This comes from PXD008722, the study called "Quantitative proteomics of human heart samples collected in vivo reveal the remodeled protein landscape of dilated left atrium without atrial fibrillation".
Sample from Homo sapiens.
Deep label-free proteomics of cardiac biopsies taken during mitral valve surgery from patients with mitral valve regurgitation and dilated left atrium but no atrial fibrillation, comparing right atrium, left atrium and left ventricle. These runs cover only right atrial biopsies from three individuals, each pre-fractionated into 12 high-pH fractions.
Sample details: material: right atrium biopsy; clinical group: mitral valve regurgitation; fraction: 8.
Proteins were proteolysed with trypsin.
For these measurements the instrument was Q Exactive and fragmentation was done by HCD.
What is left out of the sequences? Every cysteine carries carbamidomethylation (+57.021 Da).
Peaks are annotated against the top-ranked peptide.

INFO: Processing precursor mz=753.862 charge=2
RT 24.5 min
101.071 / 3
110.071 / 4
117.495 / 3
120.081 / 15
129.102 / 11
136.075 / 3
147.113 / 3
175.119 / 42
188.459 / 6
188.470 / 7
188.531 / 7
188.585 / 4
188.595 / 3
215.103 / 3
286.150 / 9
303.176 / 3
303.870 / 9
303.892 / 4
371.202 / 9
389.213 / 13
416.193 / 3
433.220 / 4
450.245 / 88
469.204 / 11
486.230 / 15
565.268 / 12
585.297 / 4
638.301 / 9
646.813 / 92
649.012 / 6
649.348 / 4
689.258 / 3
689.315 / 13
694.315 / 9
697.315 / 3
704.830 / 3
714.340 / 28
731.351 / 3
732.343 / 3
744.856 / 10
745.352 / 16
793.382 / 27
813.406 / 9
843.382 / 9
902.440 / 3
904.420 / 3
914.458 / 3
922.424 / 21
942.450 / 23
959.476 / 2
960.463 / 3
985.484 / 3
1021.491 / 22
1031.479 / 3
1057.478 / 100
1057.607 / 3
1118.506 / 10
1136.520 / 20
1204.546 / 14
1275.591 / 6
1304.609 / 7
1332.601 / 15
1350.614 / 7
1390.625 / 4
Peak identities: 175.119 y1, 303.176 y2, 450.245 y3, 565.268 y4, 694.315 y5, 793.382 y6, 922.424 y7, 1021.491 y8, 1136.520 y9, 646.813 y10^2, 215.103 b2, 371.202 b3, 486.230 b4, 585.297 b5, 714.340 b6, 813.406 b7, 942.450 b8, 1057.478 b9, 1204.546 b10, 1332.601 b11, 286.150 y2-17, 433.220 y3-17, 904.420 y7-18, 1118.506 y9-18, 1275.591 y10-17, 638.301 y10-17^2, 1390.625 y11-17, 469.204 b4-17, 697.315 b6-17, 914.458 a8, 1304.609 a11, 744.856 precursor-18^2, 745.352 precursor-17^2, 101.071 Imm-Q, 120.081 Imm-F
Proposed sequence: VDRDVEVEDFQR
Match probability: 99%
Chemical formula: C63H99N19O24
Calculated monoisotopic mass: 1505.7110 Da
Matched intensity: 82%
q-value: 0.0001
Species: Homo sapiens